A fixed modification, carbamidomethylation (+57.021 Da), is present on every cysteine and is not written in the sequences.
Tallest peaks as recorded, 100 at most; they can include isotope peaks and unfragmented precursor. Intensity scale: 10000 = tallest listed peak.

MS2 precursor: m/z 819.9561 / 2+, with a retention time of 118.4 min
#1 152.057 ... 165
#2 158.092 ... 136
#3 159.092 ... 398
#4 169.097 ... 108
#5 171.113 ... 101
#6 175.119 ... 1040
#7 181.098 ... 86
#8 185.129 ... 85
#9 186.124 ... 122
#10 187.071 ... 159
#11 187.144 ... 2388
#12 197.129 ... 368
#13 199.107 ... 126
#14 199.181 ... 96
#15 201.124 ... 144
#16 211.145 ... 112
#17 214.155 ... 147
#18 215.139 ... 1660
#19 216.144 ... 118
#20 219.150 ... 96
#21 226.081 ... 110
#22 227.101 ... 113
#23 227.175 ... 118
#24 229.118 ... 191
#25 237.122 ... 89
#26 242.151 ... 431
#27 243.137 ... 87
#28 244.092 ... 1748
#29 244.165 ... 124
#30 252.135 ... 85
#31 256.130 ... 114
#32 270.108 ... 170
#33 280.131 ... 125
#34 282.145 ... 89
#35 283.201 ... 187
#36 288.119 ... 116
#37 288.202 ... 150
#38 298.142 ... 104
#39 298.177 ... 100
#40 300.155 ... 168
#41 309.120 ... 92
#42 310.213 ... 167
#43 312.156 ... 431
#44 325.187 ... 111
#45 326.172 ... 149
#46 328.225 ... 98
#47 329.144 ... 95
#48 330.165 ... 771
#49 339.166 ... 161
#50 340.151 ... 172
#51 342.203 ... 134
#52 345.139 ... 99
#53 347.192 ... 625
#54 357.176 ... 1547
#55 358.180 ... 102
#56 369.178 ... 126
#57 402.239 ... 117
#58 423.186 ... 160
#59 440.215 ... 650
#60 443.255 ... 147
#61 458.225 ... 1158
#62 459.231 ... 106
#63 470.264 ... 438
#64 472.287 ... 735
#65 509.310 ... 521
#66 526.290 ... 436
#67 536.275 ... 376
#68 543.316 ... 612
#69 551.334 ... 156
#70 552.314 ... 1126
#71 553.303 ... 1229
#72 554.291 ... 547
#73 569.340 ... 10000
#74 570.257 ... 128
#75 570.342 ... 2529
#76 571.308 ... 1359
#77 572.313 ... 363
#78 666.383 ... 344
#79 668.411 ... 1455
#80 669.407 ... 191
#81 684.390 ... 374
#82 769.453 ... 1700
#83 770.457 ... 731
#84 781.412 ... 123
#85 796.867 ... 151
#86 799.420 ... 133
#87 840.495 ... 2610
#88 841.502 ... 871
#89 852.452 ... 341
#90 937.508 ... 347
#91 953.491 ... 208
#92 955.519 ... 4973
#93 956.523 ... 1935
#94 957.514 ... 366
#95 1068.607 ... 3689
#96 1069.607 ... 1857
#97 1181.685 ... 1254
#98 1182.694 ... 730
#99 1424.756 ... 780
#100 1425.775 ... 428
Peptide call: TLDQLIDATVPPSIR, probability 99%
Mods: none | Formula: C72H123N19O24 | Bonds covered: 12 of 14 | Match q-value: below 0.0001 | From protein: Glycine dehydrogenase (decarboxylating) (gcvP, Q5LLG8) | Residues: 37-51 | Taxon: Ruegeria pomeroyi | Measured neutral mass: 1637.898 Da | Order taken from the database: T1-L2, P12-S13
Peaks accounted for: 158.092 = y1-NH3 | 175.119 = y1 | 187.071 = internal DA | 187.144 = a2 | 197.129 = b2-H2O | 199.181 = internal LI-CO | 201.124 = internal TV | 214.155 = internal QL-CO | 215.139 = b2 | 216.144 = b2 M+1 | 227.175 = internal LI | 229.118 = internal LD | 242.151 = internal QL | 244.092 = internal DQ | 270.108 = internal DAT-H2O | 282.145 = internal PPS | 288.119 = internal DAT | 288.202 = y2 | 298.177 = internal TVP | 300.155 = internal IDA | 312.156 = b3-H2O | 330.165 = b3 | 342.203 = internal LID | 357.176 = internal LDQ | 358.180 = internal LDQ M+1 | 440.215 = b4-H2O | 458.225 = b4 | 459.231 = b4 M+1 | 472.287 = y4 | 526.290 = y10-NH3^2 | 543.316 = a5 | 551.334 = y5-H2O | 552.314 = y5-NH3 | 553.303 = b5-H2O | 569.340 = y5 | 570.342 = y5 M+1 | 571.308 = b5 | 572.313 = b5 M+1 | 666.383 = b6-H2O | 668.411 = y6 | 684.390 = b6 | 769.453 = y7 | 770.457 = y7 M+1 | 781.412 = b7-H2O | 799.420 = b7 | 840.495 = y8 | 841.502 = y8 M+1 | 852.452 = b8-H2O | 937.508 = y9-H2O | 953.491 = b9-H2O | 955.519 = y9 | 956.523 = y9 M+1 | 1068.607 = y10 | 1069.607 = y10 M+1 | 1181.685 = y11 | 1182.694 = y11 M+1

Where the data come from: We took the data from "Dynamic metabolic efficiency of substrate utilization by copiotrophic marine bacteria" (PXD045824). Species listed for the study: Alteromonas macleodii and Ruegeria pomeroyi DSS-3. The sample: strain: DSS-3; material: cells; medium: acetate. Enzyme used for proteolysis: trypsin. The data come from Orbitrap Fusion.